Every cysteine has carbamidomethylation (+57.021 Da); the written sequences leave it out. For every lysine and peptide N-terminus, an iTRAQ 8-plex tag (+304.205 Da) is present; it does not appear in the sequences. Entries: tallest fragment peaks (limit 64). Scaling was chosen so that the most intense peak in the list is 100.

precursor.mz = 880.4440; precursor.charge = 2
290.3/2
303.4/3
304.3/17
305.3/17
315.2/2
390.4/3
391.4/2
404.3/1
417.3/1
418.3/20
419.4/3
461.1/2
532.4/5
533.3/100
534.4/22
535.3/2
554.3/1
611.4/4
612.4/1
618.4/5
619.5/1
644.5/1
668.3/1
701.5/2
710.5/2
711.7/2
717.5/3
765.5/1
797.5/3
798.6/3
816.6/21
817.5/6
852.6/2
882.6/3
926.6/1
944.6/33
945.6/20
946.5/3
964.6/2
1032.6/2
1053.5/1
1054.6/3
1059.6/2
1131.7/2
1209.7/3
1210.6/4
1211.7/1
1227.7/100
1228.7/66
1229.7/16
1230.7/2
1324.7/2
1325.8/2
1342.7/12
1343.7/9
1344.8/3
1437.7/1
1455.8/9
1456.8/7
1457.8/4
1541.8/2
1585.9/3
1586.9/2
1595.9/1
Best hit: LDPADFSVGYTDR 0.99
Modifications: only the fixed ones; Molecular formula: C71[13C]7H118N19[15N]O26; Share of listed intensity explained: 72%; Bond coverage: 6 of 12; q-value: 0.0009
Fragment annotation: y5 at 611.4, y7 at 797.5, y8 at 944.6, y11 at 1227.7, y12 at 1342.7, b1 at 418.3, b2 at 533.3, b5 at 816.6, b12 at 1585.9, y11-H2O at 1209.7, y11-NH3 at 1210.6, b5-H2O at 798.6, b7-H2O at 1032.6, a1 at 390.4, b1 isotope at 419.4, b2 isotope at 534.4, b5 isotope at 817.5, y11-NH3 isotope at 1211.7, y11 isotope at 1228.7, y12 isotope at 1343.7, b12 isotope at 1586.9

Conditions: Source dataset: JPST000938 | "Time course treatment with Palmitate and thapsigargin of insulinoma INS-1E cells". The sample was prepared from Rattus rattus. Sample details: material: INS-1E insulinoma cells; strain: INS-1E. Protease used: trypsin. Note that the data were acquired on LTQ Orbitrap Velos with CID fragmentation. The fragment scans are low resolution (about ±0.5 m/z).